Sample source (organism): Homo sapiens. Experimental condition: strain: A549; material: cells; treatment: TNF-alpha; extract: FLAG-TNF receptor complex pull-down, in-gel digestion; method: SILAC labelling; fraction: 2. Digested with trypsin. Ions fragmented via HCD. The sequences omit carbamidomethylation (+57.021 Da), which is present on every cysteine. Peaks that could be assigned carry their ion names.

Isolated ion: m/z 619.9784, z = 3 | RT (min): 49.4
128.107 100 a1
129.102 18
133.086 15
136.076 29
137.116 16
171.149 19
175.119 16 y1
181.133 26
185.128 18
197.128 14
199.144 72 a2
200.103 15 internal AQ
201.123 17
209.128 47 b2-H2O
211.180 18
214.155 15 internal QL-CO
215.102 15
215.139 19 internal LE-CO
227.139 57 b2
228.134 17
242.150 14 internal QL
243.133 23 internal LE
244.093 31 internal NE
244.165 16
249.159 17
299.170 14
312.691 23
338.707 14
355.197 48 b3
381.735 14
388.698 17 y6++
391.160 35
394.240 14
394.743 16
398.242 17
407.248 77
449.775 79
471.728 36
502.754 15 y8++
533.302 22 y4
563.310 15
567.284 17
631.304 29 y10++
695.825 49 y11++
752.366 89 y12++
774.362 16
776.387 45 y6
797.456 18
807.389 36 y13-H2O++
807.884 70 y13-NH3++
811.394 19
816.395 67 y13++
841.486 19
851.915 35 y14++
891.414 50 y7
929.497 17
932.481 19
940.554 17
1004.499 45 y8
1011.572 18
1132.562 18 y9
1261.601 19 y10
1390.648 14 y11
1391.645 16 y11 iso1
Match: (ac)-IAQLEEQLDNETKER
Confidence: very strong, 99%
Mods: acetylation on the N-terminus
Formula: C77H128N22O31
Theoretical neutral mass: 1856.9116 Da
Precursor error: +1.0 ppm
Explained intensity: 59%
From protein: Myosin-9 (MYH9, P35579)
Organism: Homo sapiens
Neutral mass: 1856.913 Da
Residues the ladder does not order: N10-E11, T12-E14